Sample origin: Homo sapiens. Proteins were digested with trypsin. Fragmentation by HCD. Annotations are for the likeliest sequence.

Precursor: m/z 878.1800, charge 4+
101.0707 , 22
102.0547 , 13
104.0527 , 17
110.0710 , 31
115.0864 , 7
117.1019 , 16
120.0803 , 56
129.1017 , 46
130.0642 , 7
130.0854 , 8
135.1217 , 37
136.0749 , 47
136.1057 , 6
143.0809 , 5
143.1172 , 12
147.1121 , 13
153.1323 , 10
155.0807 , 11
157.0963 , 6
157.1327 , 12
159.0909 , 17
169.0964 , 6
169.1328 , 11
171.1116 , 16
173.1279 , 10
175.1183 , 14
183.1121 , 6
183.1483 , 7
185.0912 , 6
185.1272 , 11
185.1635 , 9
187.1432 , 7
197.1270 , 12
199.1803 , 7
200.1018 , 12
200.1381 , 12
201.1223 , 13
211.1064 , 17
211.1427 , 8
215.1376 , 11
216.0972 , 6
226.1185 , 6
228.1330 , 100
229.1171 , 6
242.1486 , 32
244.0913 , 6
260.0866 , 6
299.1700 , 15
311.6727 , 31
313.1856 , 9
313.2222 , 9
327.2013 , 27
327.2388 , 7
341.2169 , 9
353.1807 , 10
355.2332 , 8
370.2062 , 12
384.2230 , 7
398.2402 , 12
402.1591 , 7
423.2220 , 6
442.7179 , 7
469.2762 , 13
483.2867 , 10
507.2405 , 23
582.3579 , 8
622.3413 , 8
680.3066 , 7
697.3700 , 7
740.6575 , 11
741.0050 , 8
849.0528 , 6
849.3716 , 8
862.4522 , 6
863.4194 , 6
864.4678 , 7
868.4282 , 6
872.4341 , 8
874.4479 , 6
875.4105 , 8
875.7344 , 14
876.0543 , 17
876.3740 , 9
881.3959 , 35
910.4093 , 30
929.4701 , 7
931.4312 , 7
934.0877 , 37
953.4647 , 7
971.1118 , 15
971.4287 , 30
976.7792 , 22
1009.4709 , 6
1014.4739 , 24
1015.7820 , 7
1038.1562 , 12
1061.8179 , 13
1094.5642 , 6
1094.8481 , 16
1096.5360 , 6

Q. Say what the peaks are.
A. 101.0707: immonium Q | 102.0547: immonium E | 104.0527: immonium M | 115.0864: int. AA-CO | 120.0803: immonium F | 143.0809: int. AA | 143.1172: int. VA-CO | 157.0963: int. SP-CO | 157.1327: int. AL-CO | 171.1116: int. VA | 175.1183: y(1) | 183.1483: int. PL-CO | 185.0912: int. SP | 185.1272: int. AL | 200.1018: int. QA | 200.1381: a(2) | 201.1223: int. LD-CO | 211.1064: b(2)-NH3 | 211.1427: int. PL | 216.0972: int. DQ-CO | 228.1330: b(2) | 229.1171: int. LD | 242.1486: int. LQ | 244.0913: int. DQ | 299.1700: int. QVA | 311.6727: y(5)++ | 313.1856: int. ALQ | 327.2013: b(3) | 353.1807: int. ASPP | 355.2332: int. VAAL | 370.2062: int. QVAA | 384.2230: int. AALQ | 398.2402: b(4) | 423.2220: int. PPLD | 442.7179: y(7)++ | 469.2762: b(5) | 507.2405: y(8)++ | 582.3579: b(6) | 622.3413: y(5) | 740.6575: y(18)+++ | 849.0528: y(21)+++ | 881.3959: y(22)+++ | 910.4093: y(23)+++ | 929.4701: b(18)-H2O++ | 931.4312: y(15)++ | 934.0877: y(24)+++ | 976.7792: y(25)+++ | 1014.4739: y(26)+++ | 1038.1562: y(27)+++ | 1061.8179: y(28)+++ | 1094.8481: y(29)+++

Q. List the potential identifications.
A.
- VQVAALQASPPLDQDDRAFEVMDEFDGRSFR - 90%

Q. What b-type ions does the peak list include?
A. b2, b3, b4, b5 and b6.

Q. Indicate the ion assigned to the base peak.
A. Ion b(2) is the peak at m/z 228.1330: the first 2 residues (VQ), charge 1+.